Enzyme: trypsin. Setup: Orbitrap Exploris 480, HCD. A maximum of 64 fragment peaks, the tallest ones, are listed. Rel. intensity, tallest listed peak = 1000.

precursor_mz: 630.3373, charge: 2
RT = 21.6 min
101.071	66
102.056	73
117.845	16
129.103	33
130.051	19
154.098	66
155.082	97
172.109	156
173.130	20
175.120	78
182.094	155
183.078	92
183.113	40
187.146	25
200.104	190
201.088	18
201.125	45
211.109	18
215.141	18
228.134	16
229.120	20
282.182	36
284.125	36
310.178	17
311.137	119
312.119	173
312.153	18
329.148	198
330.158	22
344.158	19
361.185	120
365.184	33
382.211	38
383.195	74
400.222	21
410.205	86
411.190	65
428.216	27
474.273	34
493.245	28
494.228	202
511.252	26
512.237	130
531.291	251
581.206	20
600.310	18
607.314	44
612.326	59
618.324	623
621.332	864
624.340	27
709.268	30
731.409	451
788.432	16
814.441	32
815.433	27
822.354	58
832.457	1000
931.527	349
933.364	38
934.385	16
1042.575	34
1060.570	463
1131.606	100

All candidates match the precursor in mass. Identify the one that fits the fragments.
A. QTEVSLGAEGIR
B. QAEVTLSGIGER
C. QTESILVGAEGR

B fits best. Matched b and y ions stand at 3 for A, 13 for B and 3 for C.

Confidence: 0.99
Explained peaks: [(101.071, "a1"), (102.056, "imm E"), (172.109, "a2"), (173.130, "VT-CO internal"), (175.120, "y1"), (182.094, "b2-H2O"), (183.078, "b2-NH3"), (183.113, "VT-H2O internal"), (187.146, "TL-CO internal"), (200.104, "b2"), (201.088, "AE internal"), (201.125, "VT internal"), (211.109, "EV-H2O internal"), (215.141, "TL internal"), (228.134, "GIG internal"), (229.120, "EV internal"), (311.137, "b3-H2O"), (312.119, "b3-NH3"), (329.148, "b3"), (344.158, "y3-NH3"), (361.185, "y3"), (400.222, "a4"), (410.205, "b4-H2O"), (411.190, "b4-NH3"), (428.216, "b4"), (474.273, "y4"), (511.252, "b5-H2O"), (512.237, "b5-NH3"), (531.291, "y5"), (600.310, "y6-H2O"), (618.324, "y6"), (621.332, "prec-H2O^2"), (624.340, "b6-H2O"), (731.409, "y7"), (814.441, "y8-H2O"), (815.433, "y8-NH3"), (832.457, "y8"), (931.527, "y9"), (1060.570, "y10"), (1131.606, "y11")]